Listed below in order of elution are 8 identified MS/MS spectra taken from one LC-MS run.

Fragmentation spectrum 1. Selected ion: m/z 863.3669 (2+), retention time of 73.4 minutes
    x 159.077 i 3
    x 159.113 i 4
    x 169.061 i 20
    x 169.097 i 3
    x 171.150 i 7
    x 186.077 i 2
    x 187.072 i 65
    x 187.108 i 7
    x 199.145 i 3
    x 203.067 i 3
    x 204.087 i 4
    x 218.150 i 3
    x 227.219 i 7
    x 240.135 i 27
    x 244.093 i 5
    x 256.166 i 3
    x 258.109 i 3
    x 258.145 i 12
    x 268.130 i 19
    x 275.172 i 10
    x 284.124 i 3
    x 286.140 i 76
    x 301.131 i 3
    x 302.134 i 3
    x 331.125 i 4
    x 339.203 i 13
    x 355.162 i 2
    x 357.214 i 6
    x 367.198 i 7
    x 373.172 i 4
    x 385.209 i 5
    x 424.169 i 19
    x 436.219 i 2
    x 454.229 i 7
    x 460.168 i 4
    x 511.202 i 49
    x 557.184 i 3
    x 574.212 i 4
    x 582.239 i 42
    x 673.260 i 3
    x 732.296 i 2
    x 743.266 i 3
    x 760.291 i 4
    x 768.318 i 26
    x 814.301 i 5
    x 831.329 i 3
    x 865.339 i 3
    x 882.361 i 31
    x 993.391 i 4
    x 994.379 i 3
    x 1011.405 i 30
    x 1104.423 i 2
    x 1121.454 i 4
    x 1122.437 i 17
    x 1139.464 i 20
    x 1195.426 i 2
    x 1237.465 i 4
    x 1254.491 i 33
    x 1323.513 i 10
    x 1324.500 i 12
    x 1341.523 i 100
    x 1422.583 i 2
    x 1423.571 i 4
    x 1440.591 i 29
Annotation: 218.150 y2+ +AK, 275.172 y3+ +G, 424.169 y4+ +C[+45.9877], 511.202 y5+ +S, 582.239 y6+ +A, 768.318 y7+ +W, 882.361 y8+ +N, 1011.405 y9+ +E, 1139.464 y10+ +Q, 1254.491 y11+ +D, 1341.523 y12+ +S, 1440.591 y13+ +V, 187.072 b2+ +EG, 286.140 b3+ +V, 385.209 b4+ +V, 865.339 y8-NH3+, 993.391 y9-H2O+, 994.379 y9-NH3+, 1121.454 y10-H2O+, 1122.437 y10-NH3+, 1237.465 y11-NH3+, 1323.513 y12-H2O+, 1324.500 y12-NH3+, 1422.583 y13-H2O+, 1423.571 y13-NH3+, 169.061 b2-H2O+, 268.130 b3-H2O+, 367.198 b4-H2O+, 454.229 b5-H2O+, 159.077 a2+, 258.145 a3+, 357.214 a4+, 159.113 int. VS-CO, 169.097 int. VS-H2O, 171.150 int. VV-CO, 187.108 int. VS, 199.145 int. VV, 203.067 int. SD, 244.093 int. DQ, 256.166 int. GVV, 258.109 int. QE, 284.124 int. VSD-H2O, 301.131 int. NW, 302.134 int. VSD, 331.125 int. SDQ, 460.168 int. SDQE
Assignment: EGVVSDQENWASC[+45.9877]GAK
Chance of being right: 90%

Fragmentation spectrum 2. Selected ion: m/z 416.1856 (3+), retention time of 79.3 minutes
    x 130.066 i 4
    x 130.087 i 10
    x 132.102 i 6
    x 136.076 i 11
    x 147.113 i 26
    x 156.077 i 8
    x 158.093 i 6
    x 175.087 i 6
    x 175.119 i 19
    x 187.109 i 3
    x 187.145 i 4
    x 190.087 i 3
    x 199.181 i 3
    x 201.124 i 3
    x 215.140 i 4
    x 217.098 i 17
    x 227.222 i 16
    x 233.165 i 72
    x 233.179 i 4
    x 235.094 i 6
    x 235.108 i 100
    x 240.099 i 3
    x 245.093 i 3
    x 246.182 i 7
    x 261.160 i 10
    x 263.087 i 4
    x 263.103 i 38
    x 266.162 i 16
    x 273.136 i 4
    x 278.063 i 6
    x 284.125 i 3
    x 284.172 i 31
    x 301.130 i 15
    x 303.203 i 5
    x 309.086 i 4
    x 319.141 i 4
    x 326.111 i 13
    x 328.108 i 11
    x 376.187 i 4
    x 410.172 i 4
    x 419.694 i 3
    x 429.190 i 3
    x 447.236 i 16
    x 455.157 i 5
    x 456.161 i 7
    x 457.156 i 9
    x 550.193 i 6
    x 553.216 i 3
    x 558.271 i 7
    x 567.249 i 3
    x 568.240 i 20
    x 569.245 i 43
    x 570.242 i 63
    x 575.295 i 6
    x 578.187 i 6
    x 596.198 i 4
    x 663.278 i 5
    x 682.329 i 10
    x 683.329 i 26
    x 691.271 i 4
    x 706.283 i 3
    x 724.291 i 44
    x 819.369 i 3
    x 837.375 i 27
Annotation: 147.113 y1+ +K, 284.172 y2+ +H, 447.236 y3+ +Y, 575.295 y4+ +Q, 724.291 y5+ +C[+45.9877], 837.375 y6+ +L, 263.103 b2+ +FD, 410.172 b3+ +F, 130.087 y1-NH3+, 266.162 y2-H2O+, 558.271 y4-NH3+, 245.093 b2-H2O+, 235.108 a2+, 376.187 int. DFL, 429.190 int. QYH, 578.187 int. C[+45.9877]QYH, 136.076 imm. Y
Assignment: FDFLC[+45.9877]QYHK
Chance of being right: 90%

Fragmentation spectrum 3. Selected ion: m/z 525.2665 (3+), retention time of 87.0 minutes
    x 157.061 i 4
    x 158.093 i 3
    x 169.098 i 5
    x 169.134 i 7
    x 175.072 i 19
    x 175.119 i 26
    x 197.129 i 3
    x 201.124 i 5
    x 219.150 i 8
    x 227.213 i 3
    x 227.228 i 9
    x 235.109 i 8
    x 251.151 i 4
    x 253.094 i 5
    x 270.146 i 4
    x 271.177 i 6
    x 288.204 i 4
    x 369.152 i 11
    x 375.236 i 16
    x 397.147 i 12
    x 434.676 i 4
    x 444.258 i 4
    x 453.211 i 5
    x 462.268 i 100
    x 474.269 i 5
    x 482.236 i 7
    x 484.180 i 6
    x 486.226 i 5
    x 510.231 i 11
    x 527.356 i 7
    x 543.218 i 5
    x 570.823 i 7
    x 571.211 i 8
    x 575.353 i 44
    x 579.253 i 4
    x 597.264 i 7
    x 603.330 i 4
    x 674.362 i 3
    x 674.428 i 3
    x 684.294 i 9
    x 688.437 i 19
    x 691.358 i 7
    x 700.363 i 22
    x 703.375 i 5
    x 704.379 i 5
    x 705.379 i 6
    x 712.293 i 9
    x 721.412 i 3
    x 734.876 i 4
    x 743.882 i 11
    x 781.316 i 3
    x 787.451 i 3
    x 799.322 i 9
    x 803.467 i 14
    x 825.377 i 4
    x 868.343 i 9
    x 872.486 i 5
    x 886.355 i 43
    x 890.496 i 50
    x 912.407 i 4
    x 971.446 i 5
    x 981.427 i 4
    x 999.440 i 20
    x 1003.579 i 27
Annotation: 175.119 y1+ +R, 288.204 y2+ +L, 375.236 y3+ +S, 462.268 y4+ +S, 575.353 y5+ +L, 688.437 y6+ +L, 803.467 y7+ +D, 890.496 y8+ +S, 1003.579 y9+ +L, 570.823 y10++ +H, 700.363 y13++ +GSD, 743.882 y14++ +S, 175.072 b2+ +SS, 571.211 b6+, 684.294 b7+ +L, 886.355 b9+ +SD, 999.440 b10+ +L, 158.093 y1-NH3+, 271.177 y2-NH3+, 444.258 y4-H2O+, 872.486 y8-H2O+, 691.358 y13-H2O++, 734.876 y14-H2O++, 157.061 b2-H2O+, 868.343 b9-H2O+, 434.676 b9-H2O++, 981.427 b10-H2O+, 543.218 a6+, 971.446 a10+, 201.124 int. LS, 251.151 int. HL, 253.094 int. DH, 397.147 int. GSDH, 453.211 int. SDHL
Assignment: SSGSDHLSDLLSSLR
Chance of being right: 99%
Mods: none
Calculated mass: 1572.7744 Da
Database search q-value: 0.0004

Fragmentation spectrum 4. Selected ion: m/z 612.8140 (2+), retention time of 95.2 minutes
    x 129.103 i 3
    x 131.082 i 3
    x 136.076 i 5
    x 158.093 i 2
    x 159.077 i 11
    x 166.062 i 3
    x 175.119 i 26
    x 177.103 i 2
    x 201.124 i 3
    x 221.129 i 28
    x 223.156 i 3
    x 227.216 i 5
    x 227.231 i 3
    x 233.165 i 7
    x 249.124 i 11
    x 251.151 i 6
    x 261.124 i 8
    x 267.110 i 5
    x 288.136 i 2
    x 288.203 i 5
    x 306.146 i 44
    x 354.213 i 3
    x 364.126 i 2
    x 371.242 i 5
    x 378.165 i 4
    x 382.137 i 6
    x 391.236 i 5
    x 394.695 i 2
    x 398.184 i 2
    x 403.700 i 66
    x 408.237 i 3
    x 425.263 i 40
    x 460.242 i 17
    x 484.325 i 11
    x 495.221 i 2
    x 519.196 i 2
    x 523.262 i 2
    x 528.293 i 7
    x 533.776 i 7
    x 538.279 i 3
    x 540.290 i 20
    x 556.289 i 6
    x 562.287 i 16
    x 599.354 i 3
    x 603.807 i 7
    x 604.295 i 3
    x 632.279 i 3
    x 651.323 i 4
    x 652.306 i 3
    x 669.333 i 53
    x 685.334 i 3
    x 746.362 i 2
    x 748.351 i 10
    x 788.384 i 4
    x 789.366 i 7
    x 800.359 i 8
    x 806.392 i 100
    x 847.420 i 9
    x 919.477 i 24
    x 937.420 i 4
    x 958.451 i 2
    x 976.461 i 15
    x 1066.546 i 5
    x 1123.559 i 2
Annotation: 175.119 y1+ +R, 288.203 y2+ +L, 425.263 y3+ +H, 540.290 y4+ +D, 669.333 y5+ +E, 806.392 y6+ +H, 403.700 y6++, 919.477 y7+ +I, 460.242 y7++, 1066.546 y8+ +F, 533.776 y8++, 1123.559 y9+ +G, 562.287 y9++, 159.077 b2+ +TG, 306.146 b3+ +F, 556.289 b5+ +IH, 685.334 b6+ +E, 800.359 b7+ +D, 937.420 b8+ +H, 158.093 y1-NH3+, 408.237 y3-NH3+, 523.262 y4-NH3+, 651.323 y5-H2O+, 652.306 y5-NH3+, 788.384 y6-H2O+, 789.366 y6-NH3+, 394.695 y6-H2O++, 288.136 b3-H2O+, 538.279 b5-H2O+, 131.082 a2+, 528.293 a5+, 603.807 parent-H2O++, 604.295 parent-NH3++, 223.156 int. IH-CO, 251.151 int. IH, 267.110 int. HE, 364.126 int. HED-H2O, 382.137 int. HED, 495.221 int. IHED, 519.196 int. HEDH
Assignment: TGFIHEDHLR
Chance of being right: 99%
Mods: none
Calculated mass: 1223.6047 Da
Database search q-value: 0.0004

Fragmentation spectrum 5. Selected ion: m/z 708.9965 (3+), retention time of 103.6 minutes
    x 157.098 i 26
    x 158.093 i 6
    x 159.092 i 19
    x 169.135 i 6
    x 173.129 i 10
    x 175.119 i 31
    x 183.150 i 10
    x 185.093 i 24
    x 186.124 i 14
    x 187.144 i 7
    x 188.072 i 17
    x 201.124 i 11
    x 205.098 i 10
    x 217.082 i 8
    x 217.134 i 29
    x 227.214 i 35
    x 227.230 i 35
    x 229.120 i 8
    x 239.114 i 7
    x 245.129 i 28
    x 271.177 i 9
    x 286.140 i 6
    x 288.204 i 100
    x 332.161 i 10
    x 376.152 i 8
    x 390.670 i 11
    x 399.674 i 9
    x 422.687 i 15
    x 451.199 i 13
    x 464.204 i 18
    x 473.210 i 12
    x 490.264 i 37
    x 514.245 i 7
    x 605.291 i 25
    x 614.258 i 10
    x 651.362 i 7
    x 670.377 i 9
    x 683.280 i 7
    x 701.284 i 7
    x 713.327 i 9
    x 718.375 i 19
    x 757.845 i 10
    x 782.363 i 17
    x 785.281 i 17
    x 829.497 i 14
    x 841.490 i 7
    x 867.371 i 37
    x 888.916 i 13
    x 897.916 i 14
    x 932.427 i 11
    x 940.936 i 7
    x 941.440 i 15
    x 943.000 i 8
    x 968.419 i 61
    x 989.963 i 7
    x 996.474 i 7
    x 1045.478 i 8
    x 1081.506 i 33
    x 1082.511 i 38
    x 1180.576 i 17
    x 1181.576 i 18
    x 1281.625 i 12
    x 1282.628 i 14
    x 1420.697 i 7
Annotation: 175.119 y1+ +R, 288.204 y2+ +L, 490.264 y4+ +SD, 605.291 y5+ +D, 718.375 y6+ +L, 867.371 y7+ +C[+45.9877], 968.419 y8+ +T, 1081.506 y9+ +I, 1180.576 y10+ +V, 1281.625 y11+ +T, 940.936 y16++, 245.129 b2+ +FP, 332.161 b3+ +S, 422.687 b7++, 473.210 b8++ +T, 158.093 y1-NH3+, 271.177 y2-NH3+, 932.427 y16-NH3++, 464.204 b8-H2O++, 217.134 a2+, 157.098 int. PS-CO, 173.129 int. TV-CO, 185.093 int. PS, 201.124 int. TV, 229.120 int. LD, 239.114 int. HT, 376.152 int. PYD, 614.258 int. PYDHT, 713.327 int. PYDHTV, 941.440 y16++ 13C, 1082.511 y9+ 13C, 1181.576 y10+ 13C, 1282.628 y11+ 13C
Assignment: FPSPYDHTVITC[+45.9877]LDSDLR
Chance of being right: 90%

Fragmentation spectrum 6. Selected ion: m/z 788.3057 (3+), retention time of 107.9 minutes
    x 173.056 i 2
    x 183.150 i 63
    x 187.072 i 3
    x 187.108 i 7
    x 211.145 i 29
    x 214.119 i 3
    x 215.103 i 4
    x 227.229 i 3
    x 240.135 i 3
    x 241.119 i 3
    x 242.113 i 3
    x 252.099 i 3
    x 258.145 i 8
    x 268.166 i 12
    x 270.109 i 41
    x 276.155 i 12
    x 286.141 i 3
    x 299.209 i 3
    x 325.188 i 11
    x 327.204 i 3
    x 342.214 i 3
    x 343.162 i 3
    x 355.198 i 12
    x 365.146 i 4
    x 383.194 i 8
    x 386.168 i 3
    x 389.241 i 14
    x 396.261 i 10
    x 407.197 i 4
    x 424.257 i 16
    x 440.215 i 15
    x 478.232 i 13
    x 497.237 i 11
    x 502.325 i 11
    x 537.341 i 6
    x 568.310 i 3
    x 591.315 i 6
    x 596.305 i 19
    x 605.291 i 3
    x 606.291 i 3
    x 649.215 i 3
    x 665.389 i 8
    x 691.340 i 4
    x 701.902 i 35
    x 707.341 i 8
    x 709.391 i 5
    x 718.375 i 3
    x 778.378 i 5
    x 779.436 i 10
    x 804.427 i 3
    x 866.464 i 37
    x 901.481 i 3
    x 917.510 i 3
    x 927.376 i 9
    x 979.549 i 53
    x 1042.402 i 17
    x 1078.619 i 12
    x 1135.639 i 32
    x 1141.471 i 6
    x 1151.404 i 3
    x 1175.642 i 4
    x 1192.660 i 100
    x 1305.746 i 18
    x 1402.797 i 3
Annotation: 276.155 y2+ +EK, 407.197 y3+ +M, 478.232 y4+ +A, 606.291 y5+ +Q, 707.341 y6+ +T, 778.378 y7+ +A, 927.376 y8+ +C[+45.9877], 1042.402 y9+ +D, 1141.471 y10+ +V, 187.072 b2+ +AD, 649.215 b6+, 1151.404 b10+, 258.145 y2-H2O+
Assignment: ADMSEDMQQDAVDC[+45.9877]ATQAMEK
Chance of being right: 90%

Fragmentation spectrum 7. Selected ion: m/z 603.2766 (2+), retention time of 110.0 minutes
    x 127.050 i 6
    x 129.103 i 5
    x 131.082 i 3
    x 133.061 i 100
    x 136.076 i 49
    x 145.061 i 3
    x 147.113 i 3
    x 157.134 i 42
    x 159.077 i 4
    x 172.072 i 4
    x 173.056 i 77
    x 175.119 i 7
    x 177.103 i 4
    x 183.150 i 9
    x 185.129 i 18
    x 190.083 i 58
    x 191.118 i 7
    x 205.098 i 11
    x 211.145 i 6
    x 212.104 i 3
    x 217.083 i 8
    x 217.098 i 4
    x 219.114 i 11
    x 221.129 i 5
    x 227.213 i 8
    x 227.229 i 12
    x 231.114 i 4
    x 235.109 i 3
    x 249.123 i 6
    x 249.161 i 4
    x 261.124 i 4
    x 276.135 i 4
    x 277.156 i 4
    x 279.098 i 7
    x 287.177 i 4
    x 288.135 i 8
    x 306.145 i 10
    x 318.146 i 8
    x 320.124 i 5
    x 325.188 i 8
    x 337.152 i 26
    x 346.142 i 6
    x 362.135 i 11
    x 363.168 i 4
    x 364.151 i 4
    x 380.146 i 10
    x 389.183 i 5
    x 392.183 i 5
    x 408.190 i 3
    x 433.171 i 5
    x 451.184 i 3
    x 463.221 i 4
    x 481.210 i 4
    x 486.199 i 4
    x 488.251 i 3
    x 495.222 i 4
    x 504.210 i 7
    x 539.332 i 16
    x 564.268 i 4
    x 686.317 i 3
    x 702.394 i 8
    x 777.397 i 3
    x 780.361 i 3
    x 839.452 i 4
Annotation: 133.061 y1+ +N, 190.083 y2+ +G, 337.152 y3+ +F, 408.190 y4+ +A, 495.222 y5+ +S, 185.129 b2+ +AL, 463.221 b4+ +YD, 564.268 b5+ +T, 172.072 y2-H2O+, 173.056 y2-NH3+, 320.124 y3-NH3+, 780.361 b7-H2O+, 157.134 a2+, 131.082 int. SA-CO, 159.077 int. SA, 177.103 int. FG-CO, 191.118 int. AF-CO, 205.098 int. FG, 217.083 int. DT, 217.098 int. FS-H2O, 219.114 int. AF, 221.129 int. TF-CO, 231.114 int. TF-H2O, 235.109 int. FS, 249.123 int. TF, 249.161 int. LY-CO, 276.135 int. AFG, 277.156 int. LY, 279.098 int. YD, 288.135 int. FSA-H2O, 306.145 int. FSA, 346.142 int. DTF-H2O, 362.135 int. YDT-H2O, 363.168 int. SAFG, 364.151 int. DTF, 380.146 int. YDT, 392.183 int. LYD, 451.184 int. DTFS, 136.076 imm. Y
Assignment: ALYDTFSAFGN
Chance of being right: 99%
Mods: none
Calculated mass: 1204.5401 Da
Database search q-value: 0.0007

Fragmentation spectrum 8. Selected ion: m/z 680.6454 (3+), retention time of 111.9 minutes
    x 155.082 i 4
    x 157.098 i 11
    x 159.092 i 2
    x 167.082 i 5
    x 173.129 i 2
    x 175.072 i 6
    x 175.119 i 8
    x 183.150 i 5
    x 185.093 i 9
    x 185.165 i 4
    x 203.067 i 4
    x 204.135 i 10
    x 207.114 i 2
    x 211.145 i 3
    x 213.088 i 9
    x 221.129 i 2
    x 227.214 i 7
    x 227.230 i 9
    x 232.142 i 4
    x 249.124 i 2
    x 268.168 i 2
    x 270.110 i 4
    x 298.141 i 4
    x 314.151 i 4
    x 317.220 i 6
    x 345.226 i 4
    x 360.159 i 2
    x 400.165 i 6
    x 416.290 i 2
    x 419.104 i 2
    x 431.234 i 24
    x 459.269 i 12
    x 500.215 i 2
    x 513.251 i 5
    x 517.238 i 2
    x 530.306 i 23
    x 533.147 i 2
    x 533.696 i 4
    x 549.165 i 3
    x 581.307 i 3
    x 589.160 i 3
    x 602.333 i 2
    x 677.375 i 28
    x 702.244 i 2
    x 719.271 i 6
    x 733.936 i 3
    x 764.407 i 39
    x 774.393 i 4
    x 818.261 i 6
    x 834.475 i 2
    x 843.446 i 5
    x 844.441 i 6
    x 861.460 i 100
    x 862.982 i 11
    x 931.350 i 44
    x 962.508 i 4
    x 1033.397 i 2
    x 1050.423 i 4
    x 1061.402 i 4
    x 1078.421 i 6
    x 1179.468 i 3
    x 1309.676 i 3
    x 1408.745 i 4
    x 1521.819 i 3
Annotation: 175.119 y1+ +R, 232.142 y2+ +G, 345.226 y3+ +L, 459.269 y4+ +N, 530.306 y5+ +A, 677.375 y6+ +F, 764.407 y7+ +S, 861.460 y8+ +P, 431.234 y8++, 962.508 y9+ +T, 211.145 b2+ +LP, 268.168 b3+ +G, 513.251 b5+ +MN, 719.271 b7+ +C[+45.9877]G, 931.350 b9+ +PD, 1078.421 b10+ +F, 1179.468 b11+ +T, 843.446 y8-H2O+, 844.441 y8-NH3+, 702.244 b7-NH3+, 183.150 a2+, 1050.423 a10+, 155.082 int. PG, 157.098 int. PS-CO, 167.082 int. PS-H2O, 185.093 int. PS, 213.088 int. PD, 221.129 int. FT-CO, 249.124 int. FT, 270.110 int. GPD, 360.159 int. PDF, 400.165 int. PGMN, 419.104 int. C[+45.9877]GPD, 517.238 int. PSFAN, 549.165 int. PGMNC[+45.9877]
Assignment: LPGMNC[+45.9877]GPDFTPSFANLGR
Chance of being right: 90%

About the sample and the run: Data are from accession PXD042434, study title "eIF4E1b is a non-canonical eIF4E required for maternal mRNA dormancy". The origin of the sample is Danio rerio. Anti-GFP agarose immunoprecipitation from oocyte or embryo lysates, on-bead tryptic digestion; nanoLC (PepMap C18, 120 min gradient) on Orbitrap Exploris 480 or Orbitrap Eclipse with FAIMS, data-dependent acquisition. The protein sample was treated with trypsin for digestion. The spectra were recorded with HCD fragmentation.